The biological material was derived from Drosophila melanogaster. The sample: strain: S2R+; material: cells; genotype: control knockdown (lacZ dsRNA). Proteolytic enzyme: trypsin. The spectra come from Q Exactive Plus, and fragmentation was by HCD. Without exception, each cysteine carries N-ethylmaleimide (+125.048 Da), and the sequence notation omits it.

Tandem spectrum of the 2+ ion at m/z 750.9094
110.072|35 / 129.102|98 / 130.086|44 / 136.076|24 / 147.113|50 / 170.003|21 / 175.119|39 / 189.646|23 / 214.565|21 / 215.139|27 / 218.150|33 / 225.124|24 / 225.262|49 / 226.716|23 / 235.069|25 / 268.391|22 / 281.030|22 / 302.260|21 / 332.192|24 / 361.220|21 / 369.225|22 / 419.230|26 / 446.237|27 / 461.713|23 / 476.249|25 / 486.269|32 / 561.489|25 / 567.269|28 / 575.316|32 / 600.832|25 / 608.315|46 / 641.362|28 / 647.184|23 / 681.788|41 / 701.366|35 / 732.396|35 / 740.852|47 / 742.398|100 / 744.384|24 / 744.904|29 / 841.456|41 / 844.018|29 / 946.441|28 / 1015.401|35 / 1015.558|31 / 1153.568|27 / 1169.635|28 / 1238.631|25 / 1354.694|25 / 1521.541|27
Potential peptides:
1) TRLDNGALTINNAK 90%
Mods: none
Theoretical neutral mass: 1499.8056 Da
Precursor mass error: -0.9 ppm
Intensity explained: 31%
Cleavages seen: 6 of 13
Order not fixed by the main ion series: T1-D4, N5-L8, T9-I10
Peak annotations: 742.398 (precursor-NH3 2+) | 129.102 (y(1)-H2O) | 147.113 (y(1)) | 130.086 (y(1)-NH3) | 841.456 (b(8)) | 218.150 (y(2)) | 486.269 (b(4)) | 1015.558 (y(10)) | 1169.635 (b(11)) | 446.237 (y(4)) | 332.192 (y(3))